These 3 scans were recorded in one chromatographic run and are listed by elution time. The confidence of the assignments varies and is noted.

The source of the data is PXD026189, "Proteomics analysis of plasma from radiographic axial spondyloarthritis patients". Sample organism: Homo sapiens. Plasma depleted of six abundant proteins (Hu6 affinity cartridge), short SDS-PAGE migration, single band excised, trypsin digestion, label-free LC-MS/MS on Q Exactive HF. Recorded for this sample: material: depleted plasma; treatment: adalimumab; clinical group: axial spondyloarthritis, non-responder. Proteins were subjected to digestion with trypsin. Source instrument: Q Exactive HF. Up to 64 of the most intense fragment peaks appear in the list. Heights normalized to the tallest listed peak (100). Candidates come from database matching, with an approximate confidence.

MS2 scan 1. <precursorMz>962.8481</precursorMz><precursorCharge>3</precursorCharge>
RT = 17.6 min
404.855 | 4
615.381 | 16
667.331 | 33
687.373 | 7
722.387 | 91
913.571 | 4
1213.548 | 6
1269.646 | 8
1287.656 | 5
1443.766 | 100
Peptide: unassigned

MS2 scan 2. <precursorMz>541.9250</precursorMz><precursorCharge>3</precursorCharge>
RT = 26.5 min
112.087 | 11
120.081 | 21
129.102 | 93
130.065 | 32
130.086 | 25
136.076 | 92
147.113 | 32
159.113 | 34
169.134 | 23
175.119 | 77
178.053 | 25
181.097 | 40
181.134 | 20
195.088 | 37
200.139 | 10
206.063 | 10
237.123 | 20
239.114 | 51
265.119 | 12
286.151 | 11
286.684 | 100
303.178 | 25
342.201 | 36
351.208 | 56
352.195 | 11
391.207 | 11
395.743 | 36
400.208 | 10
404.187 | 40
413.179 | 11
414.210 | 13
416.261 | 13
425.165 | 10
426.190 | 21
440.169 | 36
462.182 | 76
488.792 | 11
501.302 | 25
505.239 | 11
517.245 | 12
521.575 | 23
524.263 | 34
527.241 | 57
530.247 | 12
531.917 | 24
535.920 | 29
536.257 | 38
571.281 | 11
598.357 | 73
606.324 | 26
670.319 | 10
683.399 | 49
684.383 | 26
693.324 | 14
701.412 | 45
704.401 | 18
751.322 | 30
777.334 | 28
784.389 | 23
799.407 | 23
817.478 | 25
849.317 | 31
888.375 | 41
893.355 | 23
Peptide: THLAPYSDELRQR with a potassium ion in place of a proton (+37.956 Da) (unlocalised), 90%
Interpreted peaks:
112.087 | 11 = immonium R-NH3
120.081 | 21 = ?
129.102 | 93 = ?
130.065 | 32 = ?
130.086 | 25 = ?
136.076 | 92 = immonium Y
147.113 | 32 = ?
159.113 | 34 = ?
169.134 | 23 = ?
175.119 | 77 = y1
178.053 | 25 = ?
181.097 | 40 = ?
181.134 | 20 = ?
195.088 | 37 = ?
200.139 | 10 = ?
206.063 | 10 = ?
237.123 | 20 = ?
239.114 | 51 = b2
265.119 | 12 = ?
286.151 | 11 = y2-NH3
286.684 | 100 = y4²⁺
303.178 | 25 = y2
342.201 | 36 = y5-H2O²⁺
351.208 | 56 = y5²⁺
352.195 | 11 = b3
391.207 | 11 = ?
395.743 | 36 = ?
400.208 | 10 = ?
404.187 | 40 = ?
413.179 | 11 = ?
414.210 | 13 = ?
416.261 | 13 = ?
425.165 | 10 = ?
426.190 | 21 = ?
440.169 | 36 = ?
462.182 | 76 = b8²⁺
488.792 | 11 = ?
501.302 | 25 = ?
505.239 | 11 = ?
517.245 | 12 = ?
521.575 | 23 = ?
524.263 | 34 = ?
527.241 | 57 = ?
530.247 | 12 = ?
531.917 | 24 = ?
535.920 | 29 = precursor-H2O³⁺
536.257 | 38 = precursor-NH3³⁺
571.281 | 11 = ?
598.357 | 73 = ?
606.324 | 26 = ?
670.319 | 10 = ?
683.399 | 49 = y5-H2O
684.383 | 26 = y5-NH3
693.324 | 14 = y11²⁺
701.412 | 45 = y5
704.401 | 18 = ?
751.322 | 30 = ?
777.334 | 28 = ?
784.389 | 23 = ?
799.407 | 23 = ?
817.478 | 25 = ?
849.317 | 31 = ?
888.375 | 41 = ?
893.355 | 23 = ?

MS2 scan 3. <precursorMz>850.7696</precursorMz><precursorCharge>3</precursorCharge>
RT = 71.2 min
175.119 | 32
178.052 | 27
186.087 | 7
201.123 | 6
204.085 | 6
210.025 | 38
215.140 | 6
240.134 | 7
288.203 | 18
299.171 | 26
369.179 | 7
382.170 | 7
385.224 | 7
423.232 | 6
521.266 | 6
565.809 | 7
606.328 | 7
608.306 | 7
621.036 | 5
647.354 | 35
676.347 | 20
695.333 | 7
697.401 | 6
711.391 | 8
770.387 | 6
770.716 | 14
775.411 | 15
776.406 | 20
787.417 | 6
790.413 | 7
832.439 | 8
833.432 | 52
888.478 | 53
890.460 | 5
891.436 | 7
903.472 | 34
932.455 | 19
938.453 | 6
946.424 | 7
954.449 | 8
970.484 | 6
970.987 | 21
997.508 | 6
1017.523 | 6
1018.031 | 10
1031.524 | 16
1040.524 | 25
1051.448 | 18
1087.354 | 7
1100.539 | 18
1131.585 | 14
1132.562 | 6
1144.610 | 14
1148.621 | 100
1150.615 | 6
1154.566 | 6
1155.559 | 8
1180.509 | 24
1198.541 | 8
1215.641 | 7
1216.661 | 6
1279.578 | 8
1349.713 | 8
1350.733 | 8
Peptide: RVEPYGENFNKALVQQMEQLR isolated at M+1, 50%; or RVEPYGEN(deam)FNKALVQQMEQLR, 35%
A deamidated peptide is hard to tell from a heavier isotope of the unmodified one.
Interpreted peaks (best match):
175.119 | 32 = y1
178.052 | 27 = ?
186.087 | 7 = ?
201.123 | 6 = ?
204.085 | 6 = ?
210.025 | 38 = ?
215.140 | 6 = ?
240.134 | 7 = ?
288.203 | 18 = y2
299.171 | 26 = ?
369.179 | 7 = ?
382.170 | 7 = ?
385.224 | 7 = b3
423.232 | 6 = ?
521.266 | 6 = ?
565.809 | 7 = ?
606.328 | 7 = ?
608.306 | 7 = ?
621.036 | 5 = ?
647.354 | 35 = ?
676.347 | 20 = y5
695.333 | 7 = ?
697.401 | 6 = ?
711.391 | 8 = ?
770.387 | 6 = ?
770.716 | 14 = ?
775.411 | 15 = ?
776.406 | 20 = ?
787.417 | 6 = ?
790.413 | 7 = ?
832.439 | 8 = ?
833.432 | 52 = ?
888.478 | 53 = ?
890.460 | 5 = ?
891.436 | 7 = ?
903.472 | 34 = ?
932.455 | 19 = y7
938.453 | 6 = ?
946.424 | 7 = ?
954.449 | 8 = ?
970.484 | 6 = ?
970.987 | 21 = ?
997.508 | 6 = ?
1017.523 | 6 = ?
1018.031 | 10 = ?
1031.524 | 16 = y8
1040.524 | 25 = ?
1051.448 | 18 = ?
1087.354 | 7 = ?
1100.539 | 18 = ?
1131.585 | 14 = ?
1132.562 | 6 = ?
1144.610 | 14 = y9
1148.621 | 100 = ?
1150.615 | 6 = ?
1154.566 | 6 = ?
1155.559 | 8 = ?
1180.509 | 24 = ?
1198.541 | 8 = ?
1215.641 | 7 = y10
1216.661 | 6 = ?
1279.578 | 8 = ?
1349.713 | 8 = ?
1350.733 | 8 = ?